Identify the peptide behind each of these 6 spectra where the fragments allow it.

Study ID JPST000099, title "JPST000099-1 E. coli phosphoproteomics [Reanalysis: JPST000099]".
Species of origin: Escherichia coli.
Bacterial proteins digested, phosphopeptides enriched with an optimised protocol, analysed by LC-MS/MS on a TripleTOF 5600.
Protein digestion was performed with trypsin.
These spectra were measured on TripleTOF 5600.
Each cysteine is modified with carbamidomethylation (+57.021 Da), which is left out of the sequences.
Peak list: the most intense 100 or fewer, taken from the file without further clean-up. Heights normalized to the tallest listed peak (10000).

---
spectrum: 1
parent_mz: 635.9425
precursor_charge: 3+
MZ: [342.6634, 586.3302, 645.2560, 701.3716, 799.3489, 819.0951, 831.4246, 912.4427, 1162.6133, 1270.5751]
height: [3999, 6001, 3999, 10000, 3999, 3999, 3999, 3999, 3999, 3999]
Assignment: ESGWQGYWIDAAS(ph)SLR (low, 40%); or ESGWQGYWIDAASS(ph)LR (very low, 20%)
Neutral mass: 1904.806 Da
Interpreted peaks for the leading candidate: 342.6634 = y6++, 799.3489 = y7, 645.2560 = b6, 586.3302 = y6-H3PO4, 701.3716 = y7-H3PO4

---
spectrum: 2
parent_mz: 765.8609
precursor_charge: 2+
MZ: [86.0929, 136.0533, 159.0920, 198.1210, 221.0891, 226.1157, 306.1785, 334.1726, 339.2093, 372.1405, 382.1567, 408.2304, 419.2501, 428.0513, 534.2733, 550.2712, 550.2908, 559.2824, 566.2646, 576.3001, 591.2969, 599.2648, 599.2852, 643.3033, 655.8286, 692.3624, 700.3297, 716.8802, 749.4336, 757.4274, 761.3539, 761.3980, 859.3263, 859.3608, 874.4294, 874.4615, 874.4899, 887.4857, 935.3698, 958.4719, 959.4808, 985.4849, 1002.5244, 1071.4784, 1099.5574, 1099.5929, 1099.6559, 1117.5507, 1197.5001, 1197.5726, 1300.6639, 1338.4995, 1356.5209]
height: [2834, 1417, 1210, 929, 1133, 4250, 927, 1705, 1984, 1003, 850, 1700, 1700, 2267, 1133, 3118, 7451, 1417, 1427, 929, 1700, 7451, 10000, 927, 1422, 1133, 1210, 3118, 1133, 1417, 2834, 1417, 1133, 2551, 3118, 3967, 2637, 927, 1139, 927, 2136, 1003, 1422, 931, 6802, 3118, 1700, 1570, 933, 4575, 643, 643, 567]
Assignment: YGIPQIS(ph)TGDMLR (medium, 80%); or YGIPQIST(ph)GDMLR (very low, 15%)
Taxon: Escherichia coli
Neutral mass: 1529.707 Da
Interpreted peaks for the leading candidate: 419.2501 = y3, 534.2733 = y4, 591.2969 = y5, 859.3263 = y7, 1197.5001 = y10, 599.2648 = y10++, 221.0891 = b2, 334.1726 = b3, 559.2824 = b5, 761.3539 = y7-H3PO4, 874.4294 = y8-H3PO4, 1099.5574 = y10-H3PO4, 550.2908 = y10-H3PO4++, 306.1785 = a3, 86.0929 = imm. L/I

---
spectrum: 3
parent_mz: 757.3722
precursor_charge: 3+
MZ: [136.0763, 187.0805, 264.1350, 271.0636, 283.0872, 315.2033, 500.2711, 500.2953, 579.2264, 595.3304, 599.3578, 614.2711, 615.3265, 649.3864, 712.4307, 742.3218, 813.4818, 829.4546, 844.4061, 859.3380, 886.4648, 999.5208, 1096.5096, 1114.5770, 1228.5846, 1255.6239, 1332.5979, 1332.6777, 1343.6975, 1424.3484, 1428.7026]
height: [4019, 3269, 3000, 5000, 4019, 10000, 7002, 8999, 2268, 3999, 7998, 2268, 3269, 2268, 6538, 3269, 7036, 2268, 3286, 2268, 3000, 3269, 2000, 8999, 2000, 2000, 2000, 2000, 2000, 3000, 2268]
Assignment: TTPSIIAY(ph)TQDGETLVGQPAK (very low, 35%); or TT(ph)PSIIAYTQDGETLVGQPAK (very low, 25%); or TTPS(ph)IIAYTQDGETLVGQPAK (very low, 15%); or TTPSIIAYT(ph)QDGETLVGQPAK (very low, 10%)
Taxon: Escherichia coli
Neutral mass: 2269.095 Da
Interpreted peaks for the leading candidate: 315.2033 = y3, 599.3578 = y6, 712.4307 = y7, 813.4818 = y8, 1114.5770 = y11, 1343.6975 = y13, 500.2711 = b5, 136.0763 = imm. Y

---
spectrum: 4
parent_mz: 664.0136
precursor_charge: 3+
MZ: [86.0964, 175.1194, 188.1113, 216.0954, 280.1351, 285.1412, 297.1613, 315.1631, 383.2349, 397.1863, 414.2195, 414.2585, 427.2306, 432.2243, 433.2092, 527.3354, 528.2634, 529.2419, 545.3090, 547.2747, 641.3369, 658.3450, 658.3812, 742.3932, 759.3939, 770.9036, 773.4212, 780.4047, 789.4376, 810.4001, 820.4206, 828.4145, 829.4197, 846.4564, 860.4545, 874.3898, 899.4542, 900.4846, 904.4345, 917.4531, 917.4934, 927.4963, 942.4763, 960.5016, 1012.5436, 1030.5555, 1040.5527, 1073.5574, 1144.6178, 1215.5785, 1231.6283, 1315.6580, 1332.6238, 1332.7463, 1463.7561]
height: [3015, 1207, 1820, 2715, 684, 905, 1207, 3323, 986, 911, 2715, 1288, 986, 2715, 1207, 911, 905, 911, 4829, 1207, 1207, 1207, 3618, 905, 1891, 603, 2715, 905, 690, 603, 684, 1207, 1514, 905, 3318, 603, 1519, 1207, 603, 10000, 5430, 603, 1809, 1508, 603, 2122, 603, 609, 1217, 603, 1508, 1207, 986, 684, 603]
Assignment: NTVVIMTSNLGSDLIQER (high, 99%)
Mods: none
Calculated mass: 1989.0201 Da
Explained intensity: 67%
Taxon: Escherichia coli
Neutral mass: 1989.019 Da
Interpreted peaks: 175.1194 = y1, 432.2243 = y3, 545.3090 = y4, 658.3812 = y5, 773.4212 = y6, 860.4545 = y7, 917.4531 = y8, 1030.5555 = y9, 1144.6178 = y10, 1231.6283 = y11, 216.0954 = b2, 315.1631 = b3, 759.3939 = b7, 1073.5574 = b10, 1332.6238 = b13, 899.4542 = y8-H2O, 1012.5436 = y9-H2O, 1315.6580 = y12-NH3, 780.4047 = y14-NH3++, 297.1613 = b3-H2O, 641.3369 = b6-NH3, 742.3932 = b7-NH3, 828.4145 = b8-H2O, 829.4197 = b8-NH3, 942.4763 = b9-H2O, 658.3450 = precursor-NH3+++, 433.2092 = int(IMTS), 86.0964 = imm. L/I

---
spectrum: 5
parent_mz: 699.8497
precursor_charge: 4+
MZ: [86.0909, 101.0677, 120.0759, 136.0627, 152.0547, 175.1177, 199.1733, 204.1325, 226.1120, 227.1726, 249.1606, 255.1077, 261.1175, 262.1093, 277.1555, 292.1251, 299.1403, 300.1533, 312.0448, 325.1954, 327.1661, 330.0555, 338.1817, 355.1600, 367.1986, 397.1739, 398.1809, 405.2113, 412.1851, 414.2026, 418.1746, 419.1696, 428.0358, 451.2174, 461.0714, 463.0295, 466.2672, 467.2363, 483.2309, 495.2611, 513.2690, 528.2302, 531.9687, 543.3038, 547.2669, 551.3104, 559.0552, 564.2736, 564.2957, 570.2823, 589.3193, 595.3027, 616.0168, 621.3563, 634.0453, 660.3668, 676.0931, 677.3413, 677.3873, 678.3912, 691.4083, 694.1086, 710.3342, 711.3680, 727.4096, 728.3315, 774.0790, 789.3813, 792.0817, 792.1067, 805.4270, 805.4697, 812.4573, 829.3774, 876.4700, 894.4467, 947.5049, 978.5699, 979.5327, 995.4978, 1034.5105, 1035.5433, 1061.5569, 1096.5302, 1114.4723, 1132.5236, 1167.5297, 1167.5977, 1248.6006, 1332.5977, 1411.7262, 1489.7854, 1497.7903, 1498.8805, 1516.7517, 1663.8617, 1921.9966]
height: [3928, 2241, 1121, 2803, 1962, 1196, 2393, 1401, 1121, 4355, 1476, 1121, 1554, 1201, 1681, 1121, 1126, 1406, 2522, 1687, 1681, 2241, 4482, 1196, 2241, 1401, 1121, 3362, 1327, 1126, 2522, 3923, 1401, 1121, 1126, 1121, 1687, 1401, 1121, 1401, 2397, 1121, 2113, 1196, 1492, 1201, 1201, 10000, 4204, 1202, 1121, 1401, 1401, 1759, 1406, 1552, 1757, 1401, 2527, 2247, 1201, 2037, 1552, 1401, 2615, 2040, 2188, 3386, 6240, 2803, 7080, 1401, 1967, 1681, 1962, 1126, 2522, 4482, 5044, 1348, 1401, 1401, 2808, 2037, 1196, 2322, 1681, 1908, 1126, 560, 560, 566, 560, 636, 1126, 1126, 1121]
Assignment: LYQPQDATTNPS(ph)LILNAAQIPEYR (low, 55%); or LYQPQDATT(ph)NPSLILNAAQIPEYR (very low, 15%); or LYQPQDAT(ph)TNPSLILNAAQIPEYR (very low, 15%)
Taxon: Escherichia coli
Neutral mass: 2795.370 Da
Interpreted peaks for the leading candidate: 175.1177 = y1, 338.1817 = y2, 564.2736 = y4, 805.4270 = y6, 876.4700 = y7, 947.5049 = y8, 1061.5569 = y9, 277.1555 = b2, 405.2113 = b3, 1132.5236 = b10, 728.3315 = b6-NH3, 249.1606 = a2, 412.1851 = int(PQDA)

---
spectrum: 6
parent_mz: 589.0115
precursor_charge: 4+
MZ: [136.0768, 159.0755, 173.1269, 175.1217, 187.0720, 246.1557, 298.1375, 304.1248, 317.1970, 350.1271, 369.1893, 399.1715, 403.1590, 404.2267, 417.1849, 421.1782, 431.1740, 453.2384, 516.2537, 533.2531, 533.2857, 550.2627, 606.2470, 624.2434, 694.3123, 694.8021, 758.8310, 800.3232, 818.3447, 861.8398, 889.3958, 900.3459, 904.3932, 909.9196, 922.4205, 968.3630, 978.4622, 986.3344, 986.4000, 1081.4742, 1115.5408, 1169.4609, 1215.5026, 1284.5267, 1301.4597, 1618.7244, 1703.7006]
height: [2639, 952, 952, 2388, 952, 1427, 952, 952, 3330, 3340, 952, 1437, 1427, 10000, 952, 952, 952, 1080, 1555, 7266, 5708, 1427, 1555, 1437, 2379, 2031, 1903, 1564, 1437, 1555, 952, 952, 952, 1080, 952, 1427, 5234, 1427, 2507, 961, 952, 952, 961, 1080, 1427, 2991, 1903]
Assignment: ADYADSLTENGTHGSDSVESAAR (fairly high, 90%)
Mods: none
Calculated mass: 2352.0102 Da
Explained intensity: 40%
Taxon: Escherichia coli
Neutral mass: 2352.017 Da
Interpreted peaks: 175.1217 = y1, 246.1557 = y2, 317.1970 = y3, 404.2267 = y4, 978.4622 = y10, 694.3123 = y14++, 758.8310 = y15++, 187.0720 = b2, 421.1782 = b4, 904.3932 = y9-NH3, 403.1590 = b4-H2O, 1703.7006 = b17-H2O, 159.0755 = a2, 136.0768 = imm. Y